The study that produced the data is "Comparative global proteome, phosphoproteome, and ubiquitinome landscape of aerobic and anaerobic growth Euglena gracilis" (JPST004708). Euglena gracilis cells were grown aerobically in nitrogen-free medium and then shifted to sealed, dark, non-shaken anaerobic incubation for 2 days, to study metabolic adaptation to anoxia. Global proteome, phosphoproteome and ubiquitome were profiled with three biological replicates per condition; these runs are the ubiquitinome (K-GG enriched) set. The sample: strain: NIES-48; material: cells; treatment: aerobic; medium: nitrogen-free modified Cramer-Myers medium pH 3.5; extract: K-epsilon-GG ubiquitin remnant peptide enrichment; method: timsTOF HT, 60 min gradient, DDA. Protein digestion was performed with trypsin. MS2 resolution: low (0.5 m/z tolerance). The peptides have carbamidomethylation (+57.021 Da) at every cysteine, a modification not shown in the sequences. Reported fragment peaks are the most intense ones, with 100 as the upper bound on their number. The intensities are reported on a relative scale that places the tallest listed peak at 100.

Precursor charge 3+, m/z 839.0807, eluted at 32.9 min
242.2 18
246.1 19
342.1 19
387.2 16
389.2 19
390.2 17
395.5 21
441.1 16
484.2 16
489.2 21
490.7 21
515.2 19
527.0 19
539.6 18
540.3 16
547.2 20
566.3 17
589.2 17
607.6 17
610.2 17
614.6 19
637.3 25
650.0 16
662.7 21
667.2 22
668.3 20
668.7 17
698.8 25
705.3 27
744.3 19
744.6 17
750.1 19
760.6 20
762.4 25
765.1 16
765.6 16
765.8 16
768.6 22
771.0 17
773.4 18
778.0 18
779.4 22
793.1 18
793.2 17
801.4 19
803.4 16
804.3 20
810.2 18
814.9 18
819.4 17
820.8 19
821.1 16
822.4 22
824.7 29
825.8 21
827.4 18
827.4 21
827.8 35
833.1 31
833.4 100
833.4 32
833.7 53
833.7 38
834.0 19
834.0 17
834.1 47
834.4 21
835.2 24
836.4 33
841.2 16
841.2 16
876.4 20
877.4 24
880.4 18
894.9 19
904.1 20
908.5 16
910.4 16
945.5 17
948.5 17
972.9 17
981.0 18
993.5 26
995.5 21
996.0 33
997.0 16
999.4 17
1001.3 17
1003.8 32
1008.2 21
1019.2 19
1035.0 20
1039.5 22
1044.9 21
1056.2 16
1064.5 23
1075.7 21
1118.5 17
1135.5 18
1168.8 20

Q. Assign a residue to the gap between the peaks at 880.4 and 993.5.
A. Peak-to-peak difference 113.1; matches leucine or isoleucine (L/I), residue mass 113.1.

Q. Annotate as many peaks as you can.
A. 246.1 y(2) | 637.3 y(5) | 779.4 y(7) | 705.3 y(12)^2+ | 996.0 y(17)^2+ | 242.2 b(2) | 389.2 b(3) | 880.4 b(7) | 993.5 b(8) | 1135.5 b(19)^2+ | 762.4 y(7)-NH3 or y(13)^2+ | 833.4 parent-H2O^3+

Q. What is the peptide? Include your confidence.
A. QLFHPEQLISGK[+114.0429]EDAANNYAR
P(correct): 95%

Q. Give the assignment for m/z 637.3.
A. The signal at m/z 637.3 corresponds to y(5), namely the last 5 residues (NNYAR), charge 1+.